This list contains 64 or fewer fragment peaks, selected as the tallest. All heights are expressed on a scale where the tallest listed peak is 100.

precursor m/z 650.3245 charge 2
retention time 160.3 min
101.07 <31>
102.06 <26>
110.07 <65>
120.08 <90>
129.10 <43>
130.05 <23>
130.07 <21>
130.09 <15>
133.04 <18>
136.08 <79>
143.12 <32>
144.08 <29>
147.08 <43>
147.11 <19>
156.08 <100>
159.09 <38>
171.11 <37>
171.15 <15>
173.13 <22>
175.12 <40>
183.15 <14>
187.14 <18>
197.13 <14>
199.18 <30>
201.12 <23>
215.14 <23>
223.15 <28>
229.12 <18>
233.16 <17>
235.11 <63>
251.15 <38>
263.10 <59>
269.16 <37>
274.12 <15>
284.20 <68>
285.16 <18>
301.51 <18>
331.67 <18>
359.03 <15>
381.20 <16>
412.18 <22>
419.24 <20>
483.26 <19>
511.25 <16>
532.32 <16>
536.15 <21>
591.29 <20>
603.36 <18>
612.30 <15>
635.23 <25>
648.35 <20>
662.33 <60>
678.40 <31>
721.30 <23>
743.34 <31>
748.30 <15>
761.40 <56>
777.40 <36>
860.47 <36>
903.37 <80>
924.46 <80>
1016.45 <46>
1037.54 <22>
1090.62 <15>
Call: LGIIC[Carbamidomethyl]MEDVIH (confidence 99%)
Modified residues: carbamidomethylation on C5
Formula: C56H94N14O17S2
Theoretical neutral mass: 1298.6363 Da
Bonds covered: 8 of 10
Protein match: Large ribosomal subunit protein uL30 (RPL7, Q5ZJ56)
Organism: Gallus gallus
Order not shown by the fragments: L1-G2, D8-V9
Ions assigned: imm. E = 102.06; imm. H = 110.07; imm. C(cam) = 133.04; a2 = 143.12; y1 = 156.08; b2 = 171.11; y2-H2O = 251.15; y2 = 269.16; b3 = 284.20; y4 = 483.26; int C[Carbamidomethyl]MED = 536.15; y5 = 612.30; y6 = 743.34; y7 = 903.37; y8 = 1016.45

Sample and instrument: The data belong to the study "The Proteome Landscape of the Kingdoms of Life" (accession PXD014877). Conditions of this sample: organism: Gallus gallus; fraction: high-pH fraction 7. Cleavage enzyme: trypsin. Run on Q Exactive, fragmented with HCD.